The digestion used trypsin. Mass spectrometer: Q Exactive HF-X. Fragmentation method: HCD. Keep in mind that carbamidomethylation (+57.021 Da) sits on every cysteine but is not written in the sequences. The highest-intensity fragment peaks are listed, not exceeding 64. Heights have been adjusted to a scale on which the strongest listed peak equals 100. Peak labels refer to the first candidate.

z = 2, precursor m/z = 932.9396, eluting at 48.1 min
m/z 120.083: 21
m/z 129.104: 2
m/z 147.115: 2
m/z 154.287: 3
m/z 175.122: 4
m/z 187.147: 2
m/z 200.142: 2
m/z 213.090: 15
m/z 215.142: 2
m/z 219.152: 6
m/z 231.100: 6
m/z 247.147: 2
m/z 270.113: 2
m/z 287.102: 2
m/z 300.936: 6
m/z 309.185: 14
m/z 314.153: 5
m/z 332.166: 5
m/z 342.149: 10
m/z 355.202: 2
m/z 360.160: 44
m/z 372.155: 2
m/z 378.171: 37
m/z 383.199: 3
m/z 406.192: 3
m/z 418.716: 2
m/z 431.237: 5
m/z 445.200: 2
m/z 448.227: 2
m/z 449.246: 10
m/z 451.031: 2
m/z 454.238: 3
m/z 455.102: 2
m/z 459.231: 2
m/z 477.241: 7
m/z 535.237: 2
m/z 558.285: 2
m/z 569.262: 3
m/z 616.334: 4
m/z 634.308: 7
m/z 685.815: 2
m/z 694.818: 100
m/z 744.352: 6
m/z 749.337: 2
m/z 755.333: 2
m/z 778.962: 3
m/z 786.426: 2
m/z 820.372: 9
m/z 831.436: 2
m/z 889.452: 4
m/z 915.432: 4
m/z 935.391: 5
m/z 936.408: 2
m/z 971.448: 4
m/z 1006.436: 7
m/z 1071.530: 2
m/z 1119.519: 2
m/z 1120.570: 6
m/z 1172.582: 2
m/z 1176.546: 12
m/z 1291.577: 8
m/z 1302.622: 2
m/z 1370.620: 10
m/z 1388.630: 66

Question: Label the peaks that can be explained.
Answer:
120.083: F immonium
175.122: y(1)
213.090: b(2)-18
219.152: int(FV-28)
231.100: b(2)
247.147: int(FV)
270.113: int(PN[+0.9840]G)
360.160: b(3)-18
378.171: b(3)
383.199: int(PN[+0.9840]GL)
406.192: y(3)
449.246: a(4)
454.238: int(PN[+0.9840]GLA)
459.231: b(4)-18
477.241: b(4)
535.237: y(4)
569.262: int(PN[+0.9840]GLAD)
634.308: y(5)
685.815: y(13)-18^2
694.818: y(13)^2
744.352: y(14)^2
749.337: y(6)
820.372: y(7)
1006.436: y(9)
1119.519: y(10)
1176.546: y(11)
1291.577: y(12)
1370.620: y(13)-18
1388.630: y(13)

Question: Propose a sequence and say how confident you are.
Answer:
  ETFVPN[+0.9840]GLADADVECAR, probability 99%

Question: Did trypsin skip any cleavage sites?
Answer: Count: 0.

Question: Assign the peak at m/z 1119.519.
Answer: The identity of the m/z 1119.519 peak is y(10): the last 10 residues (LADADVECAR), charge 1+.

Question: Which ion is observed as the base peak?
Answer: mz=694.818; ion=y(13)^2; description=the last 13 residues (PNGLADADVECAR), charge 2+

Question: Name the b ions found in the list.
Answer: b2, b3 and b4.